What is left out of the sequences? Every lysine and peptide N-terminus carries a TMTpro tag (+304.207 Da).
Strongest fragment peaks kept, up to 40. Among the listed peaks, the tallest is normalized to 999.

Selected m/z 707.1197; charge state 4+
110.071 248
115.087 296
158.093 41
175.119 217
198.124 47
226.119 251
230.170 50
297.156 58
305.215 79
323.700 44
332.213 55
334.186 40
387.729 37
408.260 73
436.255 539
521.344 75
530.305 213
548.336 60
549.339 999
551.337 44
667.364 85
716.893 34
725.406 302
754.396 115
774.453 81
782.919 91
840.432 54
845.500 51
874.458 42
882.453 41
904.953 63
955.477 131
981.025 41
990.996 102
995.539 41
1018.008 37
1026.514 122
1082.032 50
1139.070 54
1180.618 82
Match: MLPQAATEDDIRGQLQSHGVQAR
Est. probability: 99%
Error: -2.7 ppm | Explained intensity: 86% | Cleavages seen: 16 of 22 | Protein: RNA-binding protein 10 (RBM10, P98175) | Protein positions: 135-157
Peak identities: 110.07 Imm-H | 158.09 y1-NH3 | 175.12 y1 | 198.12 internal PQ-CO | 226.12 internal PQ | 297.16 internal PQA | 305.22 intact tag | 334.19 y6++ | 408.26 a1 | 436.26 b1 | 521.34 a2 | 530.31 y5 | 549.34 b2 | 667.36 y6 | 716.89 y13-NH3++ | 725.41 y13++ | 754.40 y7 | 774.45 b4 | 782.92 y14++ | 840.43 y15++ | 882.45 y8 | 904.95 y16++ | 955.48 y17++ | 991.00 y18++ | 995.54 y9 | 1018.01 y19-NH3++ | 1026.51 y19++ | 1082.03 y20-NH3++ | 1139.07 y21++ | 1180.62 y11

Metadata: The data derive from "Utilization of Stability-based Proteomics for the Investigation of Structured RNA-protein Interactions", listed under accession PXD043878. The sample analysed here came from Homo sapiens. The proteins had been digested by trypsin. The instrument in this experiment was Orbitrap Exploris 480; ions were fragmented by HCD.